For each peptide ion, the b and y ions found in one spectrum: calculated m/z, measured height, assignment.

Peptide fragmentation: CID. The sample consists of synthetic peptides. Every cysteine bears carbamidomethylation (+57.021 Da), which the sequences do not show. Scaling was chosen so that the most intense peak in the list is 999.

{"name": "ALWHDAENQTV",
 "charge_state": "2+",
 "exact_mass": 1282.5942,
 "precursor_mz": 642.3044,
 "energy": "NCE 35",
 "productMz": [185.128,219.134,312.150,347.193,371.208,412.190,457.204,461.235,469.212,508.267,533.241,550.244,583.765,590.278,623.294,661.315,694.331,776.342,823.373,913.401,937.416,1065.475,1099.480,1166.522,1212.564],
 "y": [2,90,9,29,7,8,4,71,13,32,145,52,999,34,22,9,85,16,174,14,104,250,12,9,1],
 "assignment": ["b2+","y2+","b5++","y3+","b3+","b7++","y8++","y4+","b8++","b4+","b9++","y9++","b10++","y5+","b5+","y6+","b6+","y7+","b7+","y8+","b8+","b9+","y9+","b10+","y10+"]}

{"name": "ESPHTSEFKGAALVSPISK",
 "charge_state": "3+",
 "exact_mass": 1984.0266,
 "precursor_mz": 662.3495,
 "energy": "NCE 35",
 "productMz": [217.082,226.100,234.145,266.160,314.135,320.140,347.229,372.237,443.274,444.282,451.194,458.196,522.243,531.314,535.832,550.754,552.241,586.273,609.366,621.791,630.382,639.273,673.888,678.333,717.404,727.867,743.466,767.927,768.316,771.383,814.503,819.910,836.457,876.452,884.983,885.540,915.384,919.968,928.499,942.562,1043.479,1070.657,1100.501,1171.538,1217.725,1346.768,1355.659,1433.800,1454.727,1534.848,1671.906],
 "y": [10,17,46,6,16,15,27,15,17,176,34,39,65,529,124,51,204,155,593,229,999,131,39,145,363,248,515,695,695,102,478,68,228,136,240,320,134,130,55,520,41,10,16,9,6,2,5,4,4,3,1],
 "assignment": ["b2+","b4++","y2+","y5++","b3+","b6++","y3+","y7++","y9++","y4+","b4+","b8++","b9++","y5+","y11++","b10++","b5+","b11++","y12++","b12++","y6+","b6+","y13++","b13++","y14++","b14++","y7+","y15++","b7+","b15++","y8+","b16++","y16++","b17++","y17++","y9+","b8+","b18++","y18++","y10+","b9+","y11+","b10+","b11+","y12+","y13+","b13+","y14+","b14+","y15+","y16+"]}

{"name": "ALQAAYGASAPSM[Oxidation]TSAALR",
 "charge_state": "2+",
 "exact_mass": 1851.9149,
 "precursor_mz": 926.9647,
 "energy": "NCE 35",
 "productMz": [288.203,313.187,359.240,384.224,430.277,455.261,475.242,517.309,618.306,618.325,618.357,675.346,699.838,735.356,746.383,765.392,770.875,833.415,834.904,852.424,904.452,949.477,1001.505,1020.514,1088.537,1107.546,1178.583,1235.573,1235.605,1336.620,1398.668,1423.652,1469.705,1494.689,1540.742,1565.726,1668.801,1678.811],
 "y": [13,5,15,7,9,32,2,18,112,112,112,35,4,3,188,4,7,139,47,11,176,999,3,265,4,275,74,234,234,10,102,11,19,26,12,19,1,30],
 "assignment": ["y2+","b3+","y3+","b4+","y4+","b5+","y9++","y5+","y13++","b6+","y6+","b7+","y14++","y15++","b8+","y7+","y16++","b9+","y17++","y8+","b10+","y9+","b11+","y10+","b12+","y11+","y12+","b13+","y13+","b14+","y14+","b15+","y15+","b16+","y16+","b17+","y17+","b18+"]}

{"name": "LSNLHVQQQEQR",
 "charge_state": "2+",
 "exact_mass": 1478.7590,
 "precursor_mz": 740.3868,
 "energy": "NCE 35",
 "productMz": [303.178,315.166,428.250,432.220,458.236,460.751,524.780,526.765,560.279,565.309,583.307,589.302,640.329,653.331,664.378,683.845,688.337,792.436,816.396,915.464,920.495,1048.553,1052.523,1165.607,1177.596,1279.650,1305.655,1366.682],
 "y": [166,80,48,86,4,3,6,355,182,296,143,1,260,10,562,183,301,151,999,831,88,84,619,34,187,11,82,3],
 "assignment": ["y2+","b3+","b4+","y3+","y7++","b8++","b9++","y8++","y4+","b5+","y9++","b10++","y10++","b11++","b6+","y11++","y5+","b7+","y6+","y7+","b8+","b9+","y8+","y9+","b10+","y10+","b11+","y11+"]}

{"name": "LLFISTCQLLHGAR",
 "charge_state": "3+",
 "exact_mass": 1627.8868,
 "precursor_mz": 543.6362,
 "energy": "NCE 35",
 "productMz": [175.119,220.622,227.175,246.156,277.164,303.178,333.706,374.244,397.735,440.236,477.751,487.328,528.274,571.790,574.360,628.332,663.866,666.405,675.408,701.867,727.895,758.409,794.463,835.438,963.497,1076.581,1142.573,1189.665,1255.658],
 "y": [1,2,68,1,1,2,2,40,10,3,28,33,41,192,7,161,2,1,4,999,1,31,2,2,1,1,1,1,1],
 "assignment": ["y1+","y4++","b2+","y2+","y5++","y3+","y6++","b3+","y7++","y4+","y8++","b4+","y9++","y10++","b5+","y11++","b11++","y6+","b6+","y12++","b13++","y13++","y7+","b7+","b8+","b9+","y10+","b10+","y11+"]}

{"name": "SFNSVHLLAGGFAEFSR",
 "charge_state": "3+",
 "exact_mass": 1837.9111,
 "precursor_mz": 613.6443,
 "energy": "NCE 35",
 "productMz": [175.119,205.113,235.108,262.151,305.153,349.151,378.687,393.201,407.198,409.219,435.709,436.183,449.743,471.227,485.261,513.772,527.769,538.262,542.283,584.311,609.299,651.336,672.310,702.375,715.857,745.891,756.367,785.394,789.391,802.913,813.389,832.907,870.410,876.447,898.478,941.448,969.515,1026.537,1054.532,1083.558,1167.616,1230.627,1301.664,1304.675,1403.743],
 "y": [16,18,66,136,79,24,199,30,104,520,402,402,149,321,155,144,39,659,287,44,400,397,52,98,387,108,225,75,183,999,194,133,328,12,158,251,205,80,11,150,3,23,2,1,1],
 "assignment": ["y1+","y3++","b2+","y2+","y5++","b3+","y6++","b7++","y7++","y3+","y8++","b4+","b8++","y9++","b9++","b10++","y10++","y4+","b11++","y11++","y5+","b13++","b6+","y13++","b14++","y14++","y6+","b7+","b15++","y15++","y7+","b16++","y8+","y16++","b8+","y9+","b9+","b10+","y10+","b11+","y11+","b12+","b13+","y12+","y13+"]}